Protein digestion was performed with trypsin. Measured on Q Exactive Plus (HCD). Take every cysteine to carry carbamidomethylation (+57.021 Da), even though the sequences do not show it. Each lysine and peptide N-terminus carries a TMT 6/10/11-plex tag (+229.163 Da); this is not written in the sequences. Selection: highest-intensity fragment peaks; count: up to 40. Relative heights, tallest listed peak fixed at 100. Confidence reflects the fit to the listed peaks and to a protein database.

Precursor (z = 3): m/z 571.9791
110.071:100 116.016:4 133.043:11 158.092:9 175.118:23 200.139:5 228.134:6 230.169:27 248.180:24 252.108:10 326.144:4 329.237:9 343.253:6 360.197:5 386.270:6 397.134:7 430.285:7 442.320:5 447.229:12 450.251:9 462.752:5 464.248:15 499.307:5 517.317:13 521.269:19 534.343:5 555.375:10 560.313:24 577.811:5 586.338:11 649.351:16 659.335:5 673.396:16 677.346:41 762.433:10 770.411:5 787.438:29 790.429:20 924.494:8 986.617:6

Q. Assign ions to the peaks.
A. 175.118 [y1], 360.197 [y3], 447.229 [y4], 560.313 [y5], 673.396 [y6], 787.438 [y7], 924.494 [y8], 462.752 [y8++], 329.237 [b1], 430.285 [b2], 517.317 [b3], 677.346 [b4], 790.429 [b5], 464.248 [b6++], 521.269 [b7++], 577.811 [b8++], 770.411 [b12++], 158.092 [y1-NH3], 499.307 [b3-H2O], 659.335 [b4-H2O], 649.351 [a4], 762.433 [a5], 200.139 [int. NI-CO], 228.134 [int. NI], 252.108 [int. HN], 110.071 [immonium H], 133.043 [immonium C(cam)], 230.169 [intact tag]

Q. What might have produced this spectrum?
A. VTSCIHNILSGQR
Chance of being right: 0.99